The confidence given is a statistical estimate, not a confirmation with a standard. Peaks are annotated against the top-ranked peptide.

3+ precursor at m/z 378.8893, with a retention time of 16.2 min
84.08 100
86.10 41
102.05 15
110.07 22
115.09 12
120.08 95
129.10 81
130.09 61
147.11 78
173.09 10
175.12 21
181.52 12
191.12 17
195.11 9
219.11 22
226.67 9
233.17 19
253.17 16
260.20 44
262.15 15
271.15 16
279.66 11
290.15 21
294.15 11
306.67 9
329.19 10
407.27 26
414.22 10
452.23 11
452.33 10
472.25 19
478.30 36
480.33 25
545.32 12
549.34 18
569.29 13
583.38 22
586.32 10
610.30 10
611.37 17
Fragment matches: {"imm. K-NH3": 84.08, "imm. L/I": 86.10, "imm. E": 102.05, "imm. F": 120.08, "b2++": 129.10, "y1-NH3": 130.09, "y1": 147.11, "int(AF-CO)": 191.12, "int(AF)": 219.11, "y2": 260.20, "int(AAF)": 290.15, "y3": 407.27, "y4": 478.30, "y5": 549.34, "b5-NH3": 569.29, "b5": 586.32}
Possible sequences:
1) KKEEAAAFLK (0.99)
PTMs: none | Calculated mass: 1133.6445 Da | Mass error: +1.4 ppm | Bond coverage: 6 of 9 | Observed mass: 1133.646 Da | Order taken from the database: E3-A5

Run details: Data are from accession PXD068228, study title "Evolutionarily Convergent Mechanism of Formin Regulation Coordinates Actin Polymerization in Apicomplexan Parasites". The sample material stems from Toxoplasma gondii ME49. Experimental condition: strain: ME49; extract: in-gel tryptic digest. Proteolysis was carried out with trypsin. Spectra were acquired on Orbitrap Eclipse.